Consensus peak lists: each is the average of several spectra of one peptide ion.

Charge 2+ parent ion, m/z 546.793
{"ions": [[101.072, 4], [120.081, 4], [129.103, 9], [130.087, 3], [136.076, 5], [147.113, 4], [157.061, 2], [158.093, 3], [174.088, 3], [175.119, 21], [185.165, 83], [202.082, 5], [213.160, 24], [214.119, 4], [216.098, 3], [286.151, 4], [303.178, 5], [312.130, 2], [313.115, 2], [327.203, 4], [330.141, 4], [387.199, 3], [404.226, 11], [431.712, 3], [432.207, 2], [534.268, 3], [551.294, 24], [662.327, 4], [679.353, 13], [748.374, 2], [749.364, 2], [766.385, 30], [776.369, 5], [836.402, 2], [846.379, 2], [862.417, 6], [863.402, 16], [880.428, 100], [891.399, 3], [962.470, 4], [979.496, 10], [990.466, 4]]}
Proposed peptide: LVNSQFTQR
Confidence: very strong
PTMs: none
Formula: C47H77N15O15
Theoretical neutral mass: 1091.5724 Da
Peak assignments:
y7 880.428
a2 185.165
y6 766.385
b2 213.160
y4 551.294
y1 175.119
y7-NH3 863.402
y5 679.353
y3 404.226
y8 979.496
y7-H2O 862.417
internal-NS 202.082
y2 303.178
b3 327.203
y5-NH3 662.327
imm. Q 101.072
internal-NSQ 330.141
y2-NH3 286.151
imm. F 120.081
internal-VN 214.119
y8-NH3 962.470
internal-NS-CO 174.088
y1-NH3 158.093
internal-SQ 216.098
y3-NH3 387.199
y4-NH3 534.268
y7-H2O++ 431.712
internal-NSQ-H2O 312.130
y6-H2O 748.374
y6-NH3 749.364
y7-NH3++ 432.207

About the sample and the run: organism=Escherichia coli. Fragmentation type: HCD.